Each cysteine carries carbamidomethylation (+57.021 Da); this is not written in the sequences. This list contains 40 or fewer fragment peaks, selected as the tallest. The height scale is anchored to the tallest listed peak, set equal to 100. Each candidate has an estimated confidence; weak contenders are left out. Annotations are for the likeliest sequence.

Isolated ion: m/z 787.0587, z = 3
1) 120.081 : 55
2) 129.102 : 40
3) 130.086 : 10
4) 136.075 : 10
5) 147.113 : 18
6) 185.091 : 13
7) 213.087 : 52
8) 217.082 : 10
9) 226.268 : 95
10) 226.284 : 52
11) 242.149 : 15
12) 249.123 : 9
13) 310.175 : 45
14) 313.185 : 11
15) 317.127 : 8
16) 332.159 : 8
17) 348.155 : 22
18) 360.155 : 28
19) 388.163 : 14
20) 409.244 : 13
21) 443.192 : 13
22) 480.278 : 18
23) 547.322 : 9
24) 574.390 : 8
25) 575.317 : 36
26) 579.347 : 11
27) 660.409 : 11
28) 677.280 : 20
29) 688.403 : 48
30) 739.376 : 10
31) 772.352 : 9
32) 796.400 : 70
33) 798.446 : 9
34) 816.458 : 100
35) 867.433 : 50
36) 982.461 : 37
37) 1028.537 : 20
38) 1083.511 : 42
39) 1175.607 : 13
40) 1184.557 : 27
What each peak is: 147.11 y1 +K, 310.18 y2 +Y, 409.24 y3 +V, 480.28 y4 +A, 579.35 y5 +V, 739.38 y6 +C, 796.40 y7 +G, 867.43 y8 +A, 982.46 y9 +D, 1083.51 y10 +T, 1184.56 y11 +T, 772.35 y14++ +PDF, 575.32 b5, 688.40 b6 +I, 816.46 b7 +Q, 1028.54 b9 +PD, 1175.61 b10 +F, 129.10 y1-H2O, 130.09 y1-NH3, 798.45 b7-H2O, 547.32 a5, 660.41 a6, 185.09 int PD-CO, 213.09 int PD, 217.08 int TD, 242.15 int IQ, 249.12 int FT, 313.19 int AIQ, 317.13 int GCV, 348.16 int FEA, 360.16 int PDF, 388.16 int AGCV, 677.28 int PDFTTD, 120.08 imm(F), 136.08 imm(Y)
Rank 1: KVFEAIQPDFTTDAGCVAVYK (confidence 99%)
Modified residues: only the fixed ones
Formula: C107H163N25O33S
Precursor mass error: -1.0 ppm
Share of listed intensity explained: 84%
Cleavages seen: 15 of 20
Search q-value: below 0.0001
Protein: methionine--tRNA ligase (CHLRE_02g087950v5, A0A2K3E124)
Taxon: Chlamydomonas reinhardtii

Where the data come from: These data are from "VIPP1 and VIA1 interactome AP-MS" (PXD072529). The study's record names Synechocystis sp. PCC 6803 and Chlamydomonas reinhardtii. Conditions of this sample: extract: co-immunoprecipitation eluate, in-gel trypsin digest. Enzymatic digestion was performed using trypsin. MS2 fragmentation method: HCD.